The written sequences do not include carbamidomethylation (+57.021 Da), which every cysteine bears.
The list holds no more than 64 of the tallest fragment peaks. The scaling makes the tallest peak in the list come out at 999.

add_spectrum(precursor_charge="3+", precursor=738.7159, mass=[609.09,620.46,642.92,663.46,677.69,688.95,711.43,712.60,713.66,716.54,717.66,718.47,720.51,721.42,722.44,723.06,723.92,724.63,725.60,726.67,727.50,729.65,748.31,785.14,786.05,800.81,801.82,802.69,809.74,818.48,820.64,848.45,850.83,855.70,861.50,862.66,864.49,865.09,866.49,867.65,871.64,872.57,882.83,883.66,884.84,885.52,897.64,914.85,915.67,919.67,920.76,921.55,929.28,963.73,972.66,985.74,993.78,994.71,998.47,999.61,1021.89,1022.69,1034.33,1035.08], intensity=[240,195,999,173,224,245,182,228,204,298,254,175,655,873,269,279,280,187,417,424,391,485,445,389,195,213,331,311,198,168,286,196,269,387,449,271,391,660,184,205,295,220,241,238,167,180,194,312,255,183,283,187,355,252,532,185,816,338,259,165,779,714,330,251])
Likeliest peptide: DLEEPTSLINQLLQDMNLK
Est. probability: 0.99
Elemental formula: C95H160N24O34S
Backbone bonds with an ion: 8 of 18
Order not shown by the fragments: D1-L2, P5-L8, N10-L12, Q14-D15, M16-K19
Identified fragments: [(609.09, "y10++"), (748.31, "y6"), (855.70, "b15++"), (861.50, "y7"), (862.66, "y7 isotope"), (864.49, "y15++"), (885.52, "b8"), (929.28, "y16++"), (993.78, "y17++"), (998.47, "b9"), (999.61, "b9 isotope")]

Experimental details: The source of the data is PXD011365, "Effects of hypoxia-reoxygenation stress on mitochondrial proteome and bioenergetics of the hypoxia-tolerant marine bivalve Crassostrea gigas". Organism(s): Magallana gigas. The sample: material: gill mitochondria; extract: phosphoprotein-enriched mitochondrial proteins. The protein sample was treated with trypsin for digestion. The fragment scans are low resolution (about ±0.5 m/z).